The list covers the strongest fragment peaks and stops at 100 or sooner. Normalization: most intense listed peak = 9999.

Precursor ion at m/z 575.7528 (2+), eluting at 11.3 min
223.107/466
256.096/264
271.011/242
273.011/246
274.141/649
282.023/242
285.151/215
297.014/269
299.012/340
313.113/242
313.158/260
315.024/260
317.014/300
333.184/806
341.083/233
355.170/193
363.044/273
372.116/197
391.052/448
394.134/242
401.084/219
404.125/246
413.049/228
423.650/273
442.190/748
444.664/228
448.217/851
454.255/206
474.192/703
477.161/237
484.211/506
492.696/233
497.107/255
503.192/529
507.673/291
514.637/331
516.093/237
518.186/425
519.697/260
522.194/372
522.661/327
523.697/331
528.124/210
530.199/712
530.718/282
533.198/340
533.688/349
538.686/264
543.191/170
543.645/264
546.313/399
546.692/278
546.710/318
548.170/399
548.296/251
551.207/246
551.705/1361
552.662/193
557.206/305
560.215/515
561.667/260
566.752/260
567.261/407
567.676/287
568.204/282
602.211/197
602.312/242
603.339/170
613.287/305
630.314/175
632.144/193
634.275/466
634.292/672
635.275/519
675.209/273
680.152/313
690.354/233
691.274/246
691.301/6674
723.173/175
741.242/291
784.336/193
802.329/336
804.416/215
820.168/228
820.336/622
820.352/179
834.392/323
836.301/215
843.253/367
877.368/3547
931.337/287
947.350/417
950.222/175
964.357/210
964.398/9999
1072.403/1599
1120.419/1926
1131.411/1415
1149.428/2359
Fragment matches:
m/z 274.14: b3
m/z 333.18: y3
m/z 442.19: b5-H2O
m/z 448.22: y4
m/z 474.19: y10-NH3²⁺
m/z 566.75: precursor-H2O²⁺
m/z 634.28: y6
m/z 691.30: y7
m/z 802.33: y8-H2O
m/z 820.34: y8
m/z 877.37: y9
m/z 964.40: y10
Suggested sequence: SVSGEGGEDSAR
Confidence: very strong, 99%
Other candidates: none found
Mods: none; Precursor error: +1.1 ppm; Explained intensity: 44%; Protein match: Glutamate synthase [NADPH] large chain (gltB, A0A0H3CDU5); Residues: 911-922; Species: Caulobacter vibrioides; Measured neutral mass: 1149.491 Da

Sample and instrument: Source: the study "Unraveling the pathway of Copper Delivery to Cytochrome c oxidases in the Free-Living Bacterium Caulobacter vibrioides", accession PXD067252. Species: Caulobacter vibrioides NA1000. Recorded for this sample: strain: NA1000; material: whole cells. Proteolysis: trypsin. The peptides were measured on timsTOF Pro.